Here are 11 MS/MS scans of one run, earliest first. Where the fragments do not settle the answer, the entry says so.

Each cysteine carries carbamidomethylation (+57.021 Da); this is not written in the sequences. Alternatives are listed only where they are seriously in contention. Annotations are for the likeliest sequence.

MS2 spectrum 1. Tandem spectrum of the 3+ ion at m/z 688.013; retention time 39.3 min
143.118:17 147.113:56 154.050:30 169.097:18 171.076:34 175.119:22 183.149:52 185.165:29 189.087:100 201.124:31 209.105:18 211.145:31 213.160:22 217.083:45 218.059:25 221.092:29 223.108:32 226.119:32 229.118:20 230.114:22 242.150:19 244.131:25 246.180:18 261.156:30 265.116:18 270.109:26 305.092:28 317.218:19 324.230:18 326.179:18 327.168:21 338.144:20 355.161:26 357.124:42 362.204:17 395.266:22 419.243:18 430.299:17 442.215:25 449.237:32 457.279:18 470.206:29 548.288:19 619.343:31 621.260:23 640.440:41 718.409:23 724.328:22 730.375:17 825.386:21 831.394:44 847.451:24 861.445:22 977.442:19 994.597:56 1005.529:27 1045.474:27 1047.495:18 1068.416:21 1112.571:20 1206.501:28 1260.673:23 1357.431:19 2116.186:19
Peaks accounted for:
  147.113 y1
  246.180 y2
  317.218 y3
  430.299 y4
  640.440 y6
  994.597 y10
  1260.673 y12
  217.083 b2
  470.206 b9^2
  189.087 a2
  226.119 int(GAP)
  305.092 int(CGS)
  324.230 int(PIL)
  338.144 int(AHE)
  355.161 int(PEGA)
  395.266 int(APIL)
  419.243 int(PIAH)
Peptide matches:
  SECGSPIAHEPEGAPILAVK, probability 90%
Modified residues: only the fixed ones
Intensity explained: 33%
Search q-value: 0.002
Organism: Madurella mycetomatis
Specificity: one end was not made by the enzyme

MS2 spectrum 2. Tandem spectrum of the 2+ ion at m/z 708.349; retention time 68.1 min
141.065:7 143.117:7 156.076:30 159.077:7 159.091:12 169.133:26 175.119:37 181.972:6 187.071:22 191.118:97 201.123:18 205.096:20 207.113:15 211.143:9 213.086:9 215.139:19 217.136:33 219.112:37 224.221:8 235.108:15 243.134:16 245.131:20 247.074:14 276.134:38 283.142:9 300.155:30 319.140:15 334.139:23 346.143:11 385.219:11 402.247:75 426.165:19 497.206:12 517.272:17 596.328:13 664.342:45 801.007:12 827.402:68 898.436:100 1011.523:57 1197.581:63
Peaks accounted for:
  175.119 y1
  402.247 y3
  517.272 y4
  664.342 y5
  827.402 y6
  898.436 y7
  1011.523 y8
  1197.581 y10
  219.112 b2
  276.134 b3
  385.219 y3-17
  191.118 a2
  159.077 int(GE-28)
  187.071 int(GE)
  205.096 int(FG)
  207.113 int(AY-28)
  215.139 int(EL-28)
  235.108 int(AY)
  243.134 int(EL)
  300.155 int(GEL)
  334.139 int(FGE)
  426.165 int(YFD)
  497.206 int(AYFD)
Peptide matches:
  AFGELAYFDINR, probability 99%
Modified residues: none
Intensity explained: 76%
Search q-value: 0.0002
Organism: Madurella mycetomatis
Specificity: one end was not made by the enzyme

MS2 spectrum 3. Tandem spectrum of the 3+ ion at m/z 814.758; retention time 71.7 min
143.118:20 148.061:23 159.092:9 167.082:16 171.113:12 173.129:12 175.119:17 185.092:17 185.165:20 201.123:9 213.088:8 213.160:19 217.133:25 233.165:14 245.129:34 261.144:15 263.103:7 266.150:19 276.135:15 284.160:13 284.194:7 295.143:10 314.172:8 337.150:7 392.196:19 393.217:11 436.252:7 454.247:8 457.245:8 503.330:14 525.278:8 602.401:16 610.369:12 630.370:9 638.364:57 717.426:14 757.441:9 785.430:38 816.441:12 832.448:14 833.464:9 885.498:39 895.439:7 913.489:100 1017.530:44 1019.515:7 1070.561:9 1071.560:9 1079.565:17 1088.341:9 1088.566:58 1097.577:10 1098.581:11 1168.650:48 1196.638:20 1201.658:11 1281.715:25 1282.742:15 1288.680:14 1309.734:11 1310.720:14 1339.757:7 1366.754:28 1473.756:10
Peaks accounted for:
  175.119 y1
  503.330 y4
  602.401 y5
  717.426 y6
  832.448 y7
  1017.530 y9
  1088.566 y10
  1201.658 y11
  1288.680 y12
  1473.756 y14
  201.123 b2
  1070.561 y10-18
  173.129 a2
  392.196 int(PFF)
  1071.560 y10-18 iso1
Peptide matches:
  VTPFFIFDGQSIAGQDDVTVKR selected as M+2, probability 99%
Modified residues: none
Intensity explained: 23%
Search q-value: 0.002
Organism: Madurella mycetomatis

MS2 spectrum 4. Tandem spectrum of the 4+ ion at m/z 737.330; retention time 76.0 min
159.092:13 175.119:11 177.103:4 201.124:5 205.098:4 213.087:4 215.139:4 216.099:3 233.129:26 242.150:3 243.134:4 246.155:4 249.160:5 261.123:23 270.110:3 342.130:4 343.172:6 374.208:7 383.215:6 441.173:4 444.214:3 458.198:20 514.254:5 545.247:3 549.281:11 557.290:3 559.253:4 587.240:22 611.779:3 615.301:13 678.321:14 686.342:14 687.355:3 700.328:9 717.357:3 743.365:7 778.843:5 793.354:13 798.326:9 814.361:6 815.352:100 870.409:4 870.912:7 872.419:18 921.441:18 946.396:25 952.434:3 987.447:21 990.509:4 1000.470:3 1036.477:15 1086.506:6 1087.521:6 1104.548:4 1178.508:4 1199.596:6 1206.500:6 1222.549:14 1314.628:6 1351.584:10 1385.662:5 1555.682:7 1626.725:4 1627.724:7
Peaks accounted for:
  175.119 y1
  549.281 y4
  678.321 y5
  793.354 y6
  921.441 y7
  1036.477 y8
  1222.549 y9
  611.779 y9^2
  1351.584 y10
  1555.682 y12
  1626.725 y13
  870.409 y14^2
  1000.470 y16^2
  343.172 b3
  458.198 b4
  587.240 b5
  700.328 b6
  815.352 b7
  946.396 b8
  1206.500 b10
  441.173 b4-17
  798.326 b7-17
  1178.508 a10
  177.103 int(GF-28)
  205.098 int(GF)
  215.139 int(EL-28)
  233.129 int(PY-28)
  242.150 int(LAG)
  243.134 int(EL)
  261.123 int(PY)
  374.208 int(PYL)
  559.253 int(EWDK)
  159.092 imm(W)
  870.912 y14^2 iso1
  1627.724 y13 iso1
Peptide matches:
  RADDELDMPYLAGFEWDKDESWTR selected as M+1, probability 99%
Modified residues: none
Intensity explained: 71%
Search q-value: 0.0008
Organism: Madurella mycetomatis

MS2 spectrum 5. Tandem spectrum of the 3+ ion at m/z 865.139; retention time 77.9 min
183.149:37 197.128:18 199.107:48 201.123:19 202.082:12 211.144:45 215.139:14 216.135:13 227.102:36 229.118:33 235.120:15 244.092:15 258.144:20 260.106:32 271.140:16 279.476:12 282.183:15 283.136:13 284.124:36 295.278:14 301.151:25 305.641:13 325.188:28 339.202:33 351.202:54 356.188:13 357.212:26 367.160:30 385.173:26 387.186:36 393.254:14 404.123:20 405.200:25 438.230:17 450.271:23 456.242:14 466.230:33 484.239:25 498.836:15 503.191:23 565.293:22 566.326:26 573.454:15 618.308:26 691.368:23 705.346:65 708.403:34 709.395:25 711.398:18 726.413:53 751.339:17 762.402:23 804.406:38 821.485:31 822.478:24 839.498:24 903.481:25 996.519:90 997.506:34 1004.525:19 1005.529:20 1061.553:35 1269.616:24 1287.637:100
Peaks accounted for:
  405.200 y3
  618.308 y5
  705.346 y6
  804.406 y7
  903.481 y8
  1004.525 y9
  1061.553 y10
  1287.637 y12
  357.212 b4
  726.413 b8
  839.498 b9
  258.144 y2-18
  387.186 y3-18
  1269.616 y12-18
  339.202 b4-18
  708.403 b8-18
  709.395 b8-17
  821.485 b9-18
  822.478 b9-17
  271.140 int(VGN)
  282.183 int(PLA)
  284.124 int(PEG)
  301.151 int(VSN)
  385.173 int(PEGT)
  484.239 int(PEGTV)
  1005.529 y9 iso1
Peptide matches:
  AALTVGNVLPLASVPEGTVVSNVEEK, probability 90%
Modified residues: none
Intensity explained: 47%
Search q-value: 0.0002
Organism: Madurella mycetomatis
Specificity: one end was not made by the enzyme

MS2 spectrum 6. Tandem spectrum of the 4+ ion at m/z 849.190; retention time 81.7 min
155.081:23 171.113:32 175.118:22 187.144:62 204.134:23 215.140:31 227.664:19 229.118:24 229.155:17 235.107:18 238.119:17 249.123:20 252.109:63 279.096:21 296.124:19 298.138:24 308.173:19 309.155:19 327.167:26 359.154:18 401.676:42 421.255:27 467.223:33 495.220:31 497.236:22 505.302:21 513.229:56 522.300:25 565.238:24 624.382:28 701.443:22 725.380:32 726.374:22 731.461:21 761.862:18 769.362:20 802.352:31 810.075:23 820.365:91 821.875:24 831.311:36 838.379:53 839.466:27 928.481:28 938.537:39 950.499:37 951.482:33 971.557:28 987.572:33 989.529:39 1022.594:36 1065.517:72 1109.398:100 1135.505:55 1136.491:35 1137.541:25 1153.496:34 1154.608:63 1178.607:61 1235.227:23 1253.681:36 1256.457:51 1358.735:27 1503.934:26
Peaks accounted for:
  204.134 y2
  624.382 y6
  839.466 y8
  938.537 y9
  1154.608 y11
  1253.681 y12
  989.529 y20^2
  252.109 b2
  565.238 b5
  838.379 b8
  1153.496 b11
  820.365 b8-18
  467.223 b9-18^2
  1135.505 b11-18
  1136.491 b11-17
  308.173 int(HGI)
  327.167 int(PGTA)
  359.154 int(TAAD)
  421.255 int(HGII)
  513.229 int(PGTAAD)
Peptide matches:
  NHPSEATTIDSFLPGTAADVLVSEVSQHGIIGK selected as M+3, probability 90%
Modified residues: none
Intensity explained: 37%
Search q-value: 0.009
Organism: Madurella mycetomatis

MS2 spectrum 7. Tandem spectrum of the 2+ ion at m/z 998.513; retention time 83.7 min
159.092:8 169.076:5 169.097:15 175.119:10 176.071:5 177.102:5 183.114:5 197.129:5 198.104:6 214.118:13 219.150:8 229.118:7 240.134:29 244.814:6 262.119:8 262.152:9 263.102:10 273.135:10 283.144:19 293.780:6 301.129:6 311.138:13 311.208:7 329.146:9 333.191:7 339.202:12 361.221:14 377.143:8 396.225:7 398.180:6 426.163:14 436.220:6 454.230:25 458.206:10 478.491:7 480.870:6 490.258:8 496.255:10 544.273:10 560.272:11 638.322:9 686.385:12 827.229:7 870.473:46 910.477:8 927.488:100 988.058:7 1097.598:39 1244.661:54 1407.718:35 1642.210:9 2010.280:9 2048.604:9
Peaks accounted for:
  175.119 y1
  262.152 y2
  361.221 y3
  490.258 y4
  686.385 y6
  870.473 y8
  927.488 y9
  1097.598 y11
  1244.661 y12
  214.118 b3
  1407.718 b14
  910.477 y9-17
  197.129 int(PV)
  229.118 int(LD)
  263.102 int(DF)
  283.144 int(FY-28)
  311.138 int(FY)
  458.206 int(FYF)
Peptide matches:
  GGVLDFYFVAGPSPVEVSR, probability 98%
Modified residues: none
Intensity explained: 57%
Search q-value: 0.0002
Organism: Madurella mycetomatis
Specificity: one end was not made by the enzyme

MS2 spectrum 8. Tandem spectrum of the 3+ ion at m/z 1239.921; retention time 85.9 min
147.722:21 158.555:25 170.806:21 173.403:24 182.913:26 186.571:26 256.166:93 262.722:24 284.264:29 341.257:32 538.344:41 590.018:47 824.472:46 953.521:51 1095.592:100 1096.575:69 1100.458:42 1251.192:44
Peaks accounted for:
  538.344 y4
  824.472 y8
  953.521 y9
  1095.592 y11
  256.166 b3
Peptide matches:
  VGVIPSPPPMDADDNAMEQYYETVAAESGAAHILR selected as M+3, probability 60%

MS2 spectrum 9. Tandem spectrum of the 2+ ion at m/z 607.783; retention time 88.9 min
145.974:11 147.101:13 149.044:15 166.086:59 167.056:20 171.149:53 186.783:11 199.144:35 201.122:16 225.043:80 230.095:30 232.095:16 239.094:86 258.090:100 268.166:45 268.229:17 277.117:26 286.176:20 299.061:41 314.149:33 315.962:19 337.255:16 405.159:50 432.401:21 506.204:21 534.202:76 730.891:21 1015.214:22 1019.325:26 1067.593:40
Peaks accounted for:
  166.086 y1
  199.144 b2
  286.176 b3
  268.166 b3-18
  171.149 a2
  405.159 int(PCF)
  534.202 int(PCFE)
Peptide matches:
  VVSMPCFEVF, probability 60%

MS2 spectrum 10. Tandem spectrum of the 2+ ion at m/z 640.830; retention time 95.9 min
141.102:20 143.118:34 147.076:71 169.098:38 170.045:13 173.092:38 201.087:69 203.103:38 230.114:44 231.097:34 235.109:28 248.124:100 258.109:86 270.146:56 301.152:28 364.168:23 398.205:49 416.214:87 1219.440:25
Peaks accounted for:
  147.076 y1
  248.124 y2
  416.214 y4
  201.087 b2
  258.109 b3
  231.097 y2-17
  301.152 y3-18
  398.205 y4-18
  173.092 a2
  230.114 a3
  141.102 int(PA-28)
  169.098 int(PA)
  235.109 int(FS)
  270.146 int(PAT)
Peptide matches:
  AEGIFSFLPATQ, probability 90%
Modified residues: none
Intensity explained: 85%
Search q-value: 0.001
Organism: Madurella mycetomatis
Specificity: one end was not made by the enzyme

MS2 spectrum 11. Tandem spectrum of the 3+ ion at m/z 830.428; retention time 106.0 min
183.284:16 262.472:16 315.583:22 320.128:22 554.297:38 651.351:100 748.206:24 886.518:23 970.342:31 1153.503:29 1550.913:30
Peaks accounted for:
  554.297 y4
  651.351 y5
  320.128 b3
Peptide matches:
  FDGIMGLGFDTISVNGIVPPFYK selected as M+2, probability 60%

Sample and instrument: Source organism: Madurella mycetomatis. Digestion enzyme: trypsin. MS/MS on Q Exactive, fragmentation by HCD.